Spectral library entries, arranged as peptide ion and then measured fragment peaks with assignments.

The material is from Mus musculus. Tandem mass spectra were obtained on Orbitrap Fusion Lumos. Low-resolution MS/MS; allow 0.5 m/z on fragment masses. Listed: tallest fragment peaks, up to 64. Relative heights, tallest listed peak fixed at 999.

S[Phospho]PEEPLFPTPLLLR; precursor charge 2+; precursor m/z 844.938
136.02 | 82
139.12 | 77
167.05 | 166 b2-H3PO4
175.08 | 135 y1
183.14 | 230
185.18 | 61
199.18 | 97
201.17 | 69
211.18 | 271
225.07 | 64
227.01 | 126
231.10 | 57
241.13 | 90
250.13 | 88
256.14 | 61
259.03 | 123
260.18 | 56
264.10 | 76
265.06 | 109 b2
268.11 | 87
271.11 | 66 y2-NH3
278.13 | 109
296.15 | 833 b3-H3PO4
297.13 | 120
301.20 | 57
312.66 | 56
324.11 | 123
328.01 | 87
336.35 | 82
340.22 | 66
347.21 | 63
356.14 | 134
358.24 | 92
394.07 | 237 b3
395.22 | 70 b3 13C
397.22 | 108
398.22 | 62
407.17 | 86
409.22 | 66
425.14 | 360 b4-H3PO4
426.11 | 63 b4-H3PO4 13C
430.23 | 58
437.40 | 60
452.19 | 83
454.35 | 89
522.35 | 75 b5-H3PO4
567.43 | 69
594.36 | 90 y5-NH3
611.41 | 128 y5
617.22 | 61
635.43 | 70 b6-H3PO4
766.59 | 74
792.46 | 72 y7-NH3
809.57 | 892 y7
810.51 | 238 y7 13C
956.60 | 223 y8
957.57 | 180
1069.73 | 106 y9
1122.67 | 69
1166.76 | 999 y10
1167.81 | 647 y10 13C
1277.79 | 68 y11-H2O
1295.82 | 186 y11
1296.82 | 137 y11 13C
Probability: 99%